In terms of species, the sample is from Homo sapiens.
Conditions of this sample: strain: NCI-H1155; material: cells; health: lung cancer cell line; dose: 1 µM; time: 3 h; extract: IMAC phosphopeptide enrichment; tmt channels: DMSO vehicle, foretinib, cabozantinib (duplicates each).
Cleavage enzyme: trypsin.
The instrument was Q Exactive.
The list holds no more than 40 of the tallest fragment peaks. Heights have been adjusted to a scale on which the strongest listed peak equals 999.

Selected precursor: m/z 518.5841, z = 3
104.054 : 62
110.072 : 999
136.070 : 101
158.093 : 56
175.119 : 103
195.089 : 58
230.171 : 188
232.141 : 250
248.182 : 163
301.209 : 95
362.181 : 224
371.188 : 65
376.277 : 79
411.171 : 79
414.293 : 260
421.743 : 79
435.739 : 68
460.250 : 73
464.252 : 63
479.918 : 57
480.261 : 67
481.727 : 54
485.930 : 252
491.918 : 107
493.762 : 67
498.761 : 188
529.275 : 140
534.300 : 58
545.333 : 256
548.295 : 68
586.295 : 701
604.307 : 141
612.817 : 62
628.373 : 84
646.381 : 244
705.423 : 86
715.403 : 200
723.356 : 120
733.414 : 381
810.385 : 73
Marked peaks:
mz,ion
175.119,y1+ +R
232.141,y2+ +G
460.250,y4+ +VE
411.171,y7++ +HGS[Phospho]
301.209,b1+ +[TMT6plex]-A
414.293,b2+ +L
545.333,b3+ +M
646.381,b4+ +T
733.414,b5+ +S
435.739,b6++ +H
464.252,b7++ +G
158.093,y1-NH3+
529.275,y5-H3PO4+
586.295,y6-H3PO4+
723.356,y7-H3PO4+
362.181,y7-H3PO4++
810.385,y8-H3PO4+
628.373,b4-H2O+
715.403,b5-H2O+
498.761,b8-H3PO4++
548.295,b9-H3PO4++
612.817,b10-H3PO4++
705.423,a5+
485.930,precursor-H3PO4+++
195.089,int(HG)
104.054,M immonium
110.072,H immonium
230.171,cleaved tag
Candidate sequences:
1. [TMT6plex]-ALMTSHGS[Phospho]VEGR | 0.99
Modifications: a TMT 6/10/11-plex tag on the N-terminus and phosphorylation on S8 | Precursor error: +2.1 ppm | Matched intensity: 84% | Bond coverage: 10 of 11 | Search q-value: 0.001 | From protein: Protein ECT2 (ECT2, Q9H8V3) | Protein positions: 854-865 | Taxon: Homo sapiens